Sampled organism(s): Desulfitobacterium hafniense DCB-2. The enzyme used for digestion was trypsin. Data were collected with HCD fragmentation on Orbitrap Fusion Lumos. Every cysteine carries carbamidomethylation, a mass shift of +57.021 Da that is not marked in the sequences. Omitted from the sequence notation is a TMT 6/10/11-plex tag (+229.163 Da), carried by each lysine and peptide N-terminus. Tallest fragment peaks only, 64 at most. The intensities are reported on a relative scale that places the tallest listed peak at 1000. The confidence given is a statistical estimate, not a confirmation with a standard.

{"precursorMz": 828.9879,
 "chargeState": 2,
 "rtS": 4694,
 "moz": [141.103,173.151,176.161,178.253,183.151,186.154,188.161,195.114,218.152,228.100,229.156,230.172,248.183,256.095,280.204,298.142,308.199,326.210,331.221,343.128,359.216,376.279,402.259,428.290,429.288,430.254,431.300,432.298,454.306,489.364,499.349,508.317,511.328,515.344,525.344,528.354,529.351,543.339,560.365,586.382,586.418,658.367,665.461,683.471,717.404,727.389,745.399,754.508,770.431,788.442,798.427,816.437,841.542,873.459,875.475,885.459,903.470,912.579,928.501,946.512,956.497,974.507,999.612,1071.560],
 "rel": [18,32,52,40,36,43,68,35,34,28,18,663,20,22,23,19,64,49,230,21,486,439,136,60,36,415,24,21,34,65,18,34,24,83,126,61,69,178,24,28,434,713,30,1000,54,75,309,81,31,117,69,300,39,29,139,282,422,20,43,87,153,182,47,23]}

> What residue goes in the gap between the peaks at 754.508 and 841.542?
A residue mass of 87.032, that of serine (S), matches the observed gap of 87.034.

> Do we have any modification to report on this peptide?
No modification to report.

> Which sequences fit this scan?
EALDSASAPPIK (prob. 0.99)

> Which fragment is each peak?
- PP internal, 195.114
- intact tag, 230.172
- PPI internal, 308.199
- a1, 331.221
- b1, 359.216
- y1, 376.279
- a2, 402.259
- b2, 430.254
- y2, 489.364
- a3, 515.344
- b3, 543.339
- y3, 586.418
- b4, 658.367
- y4-18, 665.461
- y4, 683.471
- a5, 717.404
- b5-18, 727.389
- b5, 745.399
- y5, 754.508
- a6, 788.442
- b6-18, 798.427
- b6, 816.437
- y6, 841.542
- a7, 875.475
- b7-18, 885.459
- b7, 903.470
- y7, 912.579
- a8, 946.512
- b8-18, 956.497
- b8, 974.507
- y8, 999.612
- b9, 1071.560